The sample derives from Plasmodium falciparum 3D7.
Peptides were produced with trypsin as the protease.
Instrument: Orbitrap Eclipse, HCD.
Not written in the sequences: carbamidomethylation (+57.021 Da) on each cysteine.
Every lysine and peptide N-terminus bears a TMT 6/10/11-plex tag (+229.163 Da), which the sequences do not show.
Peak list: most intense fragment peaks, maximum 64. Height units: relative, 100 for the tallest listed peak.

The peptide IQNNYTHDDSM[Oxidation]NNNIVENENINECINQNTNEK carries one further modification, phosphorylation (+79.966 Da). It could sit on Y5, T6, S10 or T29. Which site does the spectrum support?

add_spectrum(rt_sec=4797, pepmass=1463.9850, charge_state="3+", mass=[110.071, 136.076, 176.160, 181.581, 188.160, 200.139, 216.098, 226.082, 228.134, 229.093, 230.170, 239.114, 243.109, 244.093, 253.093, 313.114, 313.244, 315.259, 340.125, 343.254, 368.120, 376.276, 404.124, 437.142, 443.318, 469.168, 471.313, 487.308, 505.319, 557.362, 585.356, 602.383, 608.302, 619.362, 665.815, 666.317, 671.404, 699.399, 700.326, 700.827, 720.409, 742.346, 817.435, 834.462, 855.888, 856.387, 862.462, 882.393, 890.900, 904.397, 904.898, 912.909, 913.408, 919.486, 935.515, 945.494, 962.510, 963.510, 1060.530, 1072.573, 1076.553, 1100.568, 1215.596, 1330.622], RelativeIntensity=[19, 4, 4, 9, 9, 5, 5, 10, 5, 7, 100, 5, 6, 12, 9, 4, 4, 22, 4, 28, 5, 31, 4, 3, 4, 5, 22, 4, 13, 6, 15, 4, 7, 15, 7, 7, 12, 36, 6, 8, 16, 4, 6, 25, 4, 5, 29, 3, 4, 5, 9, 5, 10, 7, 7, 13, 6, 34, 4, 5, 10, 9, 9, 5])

Modified at S10: IQNNYTHDDS[Phospho]M[Oxidation]NNNIVENENINECINQNTNEK. S10, not T6, is consistent with b6 at 963.510, b7 at 1100.568 and b8 at 1215.596. S10 accounts for b5 at 862.462, b6 at 963.510 and b7 at 1100.568, which Y5 cannot do. Looking at y4 at 720.409, y6 at 962.510 and y7 at 1076.553, the match is with S10, not with T29.

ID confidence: very strong, 99%
Ion assignments: 110.071 -> imm H | 136.076 -> imm Y | 200.139 -> internal NI-CO | 216.098 -> internal NT | 226.082 -> internal EN-H2O | 228.134 -> internal NI | 229.093 -> internal NN | 230.170 -> intact tag | 239.114 -> internal TH | 243.109 -> internal QN | 244.093 -> internal EN | 253.093 -> internal HD | 315.259 -> a1 | 343.254 -> b1 | 368.120 -> internal HDD | 376.276 -> y1 | 404.124 -> internal NEC | 443.318 -> a2 | 469.168 -> internal THDD | 471.313 -> b2 | 487.308 -> y2-H2O | 505.319 -> y2 | 557.362 -> a3 | 585.356 -> b3 | 608.302 -> b8++ | 619.362 -> y3 | 665.815 -> b9++ | 666.317 -> b9++ iso1 | 671.404 -> a4 | 699.399 -> b4 | 700.326 -> b10-H3PO4++ | 700.827 -> b10-H3PO4++ iso1 | 720.409 -> y4 | 834.462 -> a5 | 862.462 -> b5 | 935.515 -> a6 | 945.494 -> b6-H2O | 962.510 -> y6 | 963.510 -> b6 | 1072.573 -> a7 | 1076.553 -> y7 | 1100.568 -> b7 | 1215.596 -> b8 | 1330.622 -> b9